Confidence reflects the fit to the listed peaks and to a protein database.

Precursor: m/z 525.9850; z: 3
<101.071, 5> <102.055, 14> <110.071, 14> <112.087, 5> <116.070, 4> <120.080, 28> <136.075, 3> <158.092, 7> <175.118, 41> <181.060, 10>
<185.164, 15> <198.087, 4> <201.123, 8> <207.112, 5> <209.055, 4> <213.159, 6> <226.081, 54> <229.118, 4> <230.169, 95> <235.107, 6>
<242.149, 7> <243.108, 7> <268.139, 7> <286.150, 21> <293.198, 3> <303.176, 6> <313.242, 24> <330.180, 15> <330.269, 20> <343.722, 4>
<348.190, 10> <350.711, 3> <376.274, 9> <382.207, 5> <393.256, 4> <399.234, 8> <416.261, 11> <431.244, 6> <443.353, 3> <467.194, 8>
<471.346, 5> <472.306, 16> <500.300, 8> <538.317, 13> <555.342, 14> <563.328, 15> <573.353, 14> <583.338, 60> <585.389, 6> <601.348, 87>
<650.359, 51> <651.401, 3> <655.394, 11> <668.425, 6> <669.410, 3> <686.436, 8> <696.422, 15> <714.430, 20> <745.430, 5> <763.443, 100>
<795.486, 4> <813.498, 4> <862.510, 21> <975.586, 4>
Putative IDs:
1) ENK(tmt)LVLSFLQR, probability 99%
Mods: a TMT 6/10/11-plex tag on K3
Monoisotopic mass: 1574.9347 Da
Cleavages seen: 8 of 10
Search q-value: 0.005
Source protein: Death domain-containing protein (NEMVEDRAFT_v1g237924, A7RFT1)
Taxon: Nematostella vectensis
Measured neutral mass: 1574.933 Da
Stretches of unproven order: E1-K3
Peak annotations: 175.12 [y1]; 303.18 [y2]; 416.26 [y3]; 563.33 [y4]; 650.36 [y5]; 763.44 [y6]; 862.51 [y7]; 975.59 [y8]; 601.35 [b3]; 714.43 [b4]; 813.50 [b5]; 158.09 [y1-17]; 286.15 [y2-17]; 399.23 [y3-17]; 745.43 [y6-18]; 226.08 [b2-18]; 583.34 [b3-18]; 696.42 [b4-18]; 795.49 [b5-18]; 102.06 [a1]; 573.35 [a3]; 686.44 [a4]; 185.16 [int LV-28]; 201.12 [int LS]; 207.11 [int SF-28]; 213.16 [int LV]; 235.11 [int SF]; 242.15 [int LQ]; 330.18 [int LSF-18]; 348.19 [int LSF]; 443.35 [int K(tmt)L-28]; 471.35 [int K(tmt)L]; 472.31 [int NK(tmt)]; 585.39 [int NK(tmt)L]; 101.07 [Imm-Q]; 112.09 [Imm-R-17]; 120.08 [Imm-F]; 230.17 [intact tag]

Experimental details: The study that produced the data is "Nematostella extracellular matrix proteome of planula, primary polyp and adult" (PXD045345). The analysed material came from Nematostella vectensis. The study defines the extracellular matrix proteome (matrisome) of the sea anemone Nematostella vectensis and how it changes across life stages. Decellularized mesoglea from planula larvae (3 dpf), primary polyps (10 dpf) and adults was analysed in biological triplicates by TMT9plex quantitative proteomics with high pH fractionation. Recorded for this sample: material: decellularized mesoglea (extracellular matrix). For digestion, trypsin was used. Mass spectrometer used: Q Exactive.